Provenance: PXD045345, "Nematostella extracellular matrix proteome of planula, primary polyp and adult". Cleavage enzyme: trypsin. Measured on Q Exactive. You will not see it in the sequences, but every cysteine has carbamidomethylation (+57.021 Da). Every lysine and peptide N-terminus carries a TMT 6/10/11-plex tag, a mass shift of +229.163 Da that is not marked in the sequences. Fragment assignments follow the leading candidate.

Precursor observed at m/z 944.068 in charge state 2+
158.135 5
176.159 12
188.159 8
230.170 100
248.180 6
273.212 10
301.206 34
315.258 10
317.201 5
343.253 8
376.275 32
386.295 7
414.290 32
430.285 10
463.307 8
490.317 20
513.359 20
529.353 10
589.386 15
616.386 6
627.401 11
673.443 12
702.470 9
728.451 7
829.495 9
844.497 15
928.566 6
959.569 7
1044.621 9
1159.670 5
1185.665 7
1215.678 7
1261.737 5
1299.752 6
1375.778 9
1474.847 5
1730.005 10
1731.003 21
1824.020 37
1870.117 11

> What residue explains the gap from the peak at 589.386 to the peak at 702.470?
Spacing 113.084 -> leucine or isoleucine (L/I), residue mass 113.084.

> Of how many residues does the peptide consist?
Number of residues: 13.

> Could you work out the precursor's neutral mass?
1886.121 Da, found by subtracting 1.00728 from the m/z and multiplying the difference by 2.

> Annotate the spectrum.
230.170: intact tag, 301.206: b1, 414.290: b2, 376.275: y1, 490.317: y2, 513.359: b3, 589.386: y3, 627.401: b4, 273.212: a1, 702.470: y4, 829.495: b6, 386.295: a2, 728.451: b5, 959.569: y6, 1185.665: b9, 928.566: b7

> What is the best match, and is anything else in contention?
#1 ALVNTTVQEIVNK | 0.99